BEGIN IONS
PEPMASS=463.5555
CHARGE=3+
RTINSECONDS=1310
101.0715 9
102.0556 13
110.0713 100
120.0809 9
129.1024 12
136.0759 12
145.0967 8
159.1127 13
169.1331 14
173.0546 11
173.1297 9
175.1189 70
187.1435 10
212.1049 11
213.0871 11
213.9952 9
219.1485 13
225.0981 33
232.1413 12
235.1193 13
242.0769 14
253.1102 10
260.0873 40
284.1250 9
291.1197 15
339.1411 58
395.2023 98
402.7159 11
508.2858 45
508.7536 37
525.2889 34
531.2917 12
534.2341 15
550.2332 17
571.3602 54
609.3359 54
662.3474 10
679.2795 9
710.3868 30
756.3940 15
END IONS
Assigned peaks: imm(H) (110.0713) | y3 (395.2023) | y1 (175.1189) | b3 (339.1411) | y5 (609.3359) | y4 (508.2858) | b2 (225.0981) | y6 (710.3868) | b5 (550.2332) | imm(E) (102.0556) | y2 (232.1413) | imm(Y) (136.0759) | int(NP) (212.1049) | b6 (679.2795)
Best candidate: HSNPNETTIYGR, probability 99%
PTMs: none; Calculated monoisotopic mass: 1387.6480 Da; Precursor error: -2.4 ppm; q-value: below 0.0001; Residues the ladder does not order: H1-S2, P4-N5

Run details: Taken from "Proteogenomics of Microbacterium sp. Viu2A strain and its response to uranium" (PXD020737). Material from Microbacterium sp. was analysed. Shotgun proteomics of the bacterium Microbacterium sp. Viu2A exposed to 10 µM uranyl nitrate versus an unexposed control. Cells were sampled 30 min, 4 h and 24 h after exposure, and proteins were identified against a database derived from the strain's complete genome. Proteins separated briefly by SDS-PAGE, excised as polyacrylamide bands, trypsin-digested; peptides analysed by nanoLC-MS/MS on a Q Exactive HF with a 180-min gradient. The peptides come from proteins digested with trypsin. The instrument was Q Exactive HF.